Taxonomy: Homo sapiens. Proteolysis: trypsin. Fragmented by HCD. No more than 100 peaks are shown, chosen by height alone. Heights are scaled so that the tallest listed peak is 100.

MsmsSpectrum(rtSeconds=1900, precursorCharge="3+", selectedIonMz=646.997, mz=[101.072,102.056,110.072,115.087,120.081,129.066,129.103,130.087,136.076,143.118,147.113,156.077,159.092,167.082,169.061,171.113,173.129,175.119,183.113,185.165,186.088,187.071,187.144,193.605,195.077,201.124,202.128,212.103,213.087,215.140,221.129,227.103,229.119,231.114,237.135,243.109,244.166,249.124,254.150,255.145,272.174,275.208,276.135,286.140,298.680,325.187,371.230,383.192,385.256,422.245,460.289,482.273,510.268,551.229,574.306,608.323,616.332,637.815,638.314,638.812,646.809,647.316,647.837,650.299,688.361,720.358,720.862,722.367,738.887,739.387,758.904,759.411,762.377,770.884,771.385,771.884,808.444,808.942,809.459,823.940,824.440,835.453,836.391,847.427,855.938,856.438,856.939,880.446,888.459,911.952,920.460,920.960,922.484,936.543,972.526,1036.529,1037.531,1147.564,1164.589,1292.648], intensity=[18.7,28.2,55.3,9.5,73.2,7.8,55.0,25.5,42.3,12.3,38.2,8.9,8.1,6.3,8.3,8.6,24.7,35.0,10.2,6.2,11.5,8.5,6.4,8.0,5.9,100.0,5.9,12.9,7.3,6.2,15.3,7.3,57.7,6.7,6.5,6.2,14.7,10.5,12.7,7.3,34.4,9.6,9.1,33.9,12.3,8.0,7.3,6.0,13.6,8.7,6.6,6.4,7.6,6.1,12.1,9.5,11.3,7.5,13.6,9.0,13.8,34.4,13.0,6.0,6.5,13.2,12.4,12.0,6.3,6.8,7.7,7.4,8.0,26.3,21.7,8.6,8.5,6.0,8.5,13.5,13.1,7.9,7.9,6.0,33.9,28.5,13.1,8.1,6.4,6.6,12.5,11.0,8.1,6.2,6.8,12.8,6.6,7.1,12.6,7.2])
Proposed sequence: VEGLTFQQNSLNWM(ox)KK
How sure: firm
Modifications: oxidation on M14
Calculated mass: 1937.9669 Da
Intensity explained: 62%
Bond coverage: 15 of 15
Protein: Angiotensinogen (AGT, P01019)
Taxon: Homo sapiens
Neutral mass: 1937.969 Da
Residues the ladder does not order: none
Peak identities: {"101.072": "immonium Q", "102.056": "immonium E", "120.081": "immonium F", "129.103": "y_1-H2O", "130.087": "y_1-NH3", "143.118": "internal GL-CO", "147.113": "y_1", "159.092": "immonium W", "169.061": "internal EG-H2O", "171.113": "internal GL", "187.071": "internal EG", "187.144": "internal LT-CO", "201.124": "a_2", "202.128": "a_2 isotope", "215.140": "internal LT", "221.129": "internal TF-CO", "229.119": "b_2", "231.114": "internal TF-H2O", "243.109": "internal QN", "249.124": "internal TF", "275.208": "y_2", "276.135": "internal FQ", "286.140": "b_3", "422.245": "y_3", "608.323": "y_4", "637.815": "y_10-H2O++", "638.314": "y_10-NH3++", "638.812": "y_10-NH3++ isotope", "688.361": "y_11-CH4SO++", "720.358": "y_11++", "720.862": "y_11++ isotope", "722.367": "y_5", "738.887": "y_12-CH4SO++", "739.387": "y_12-CH4SO++ isotope", "762.377": "y_12-NH3++", "770.884": "y_12++", "771.385": "y_12++ isotope", "771.884": "y_12++ 2nd isotope", "823.940": "y_14-CH4SO++", "824.440": "y_14-CH4SO++ isotope", "835.453": "y_6", "847.427": "y_14-NH3++", "855.938": "y_14++", "856.438": "y_14++ isotope", "856.939": "y_14++ 2nd isotope", "888.459": "y_15-CH4SO++", "920.460": "y_15++", "920.960": "y_15++ isotope", "922.484": "y_7", "972.526": "y_8-CH4SO", "1036.529": "y_8", "1037.531": "y_8 isotope", "1147.564": "y_9-NH3", "1164.589": "y_9", "1292.648": "y_10"}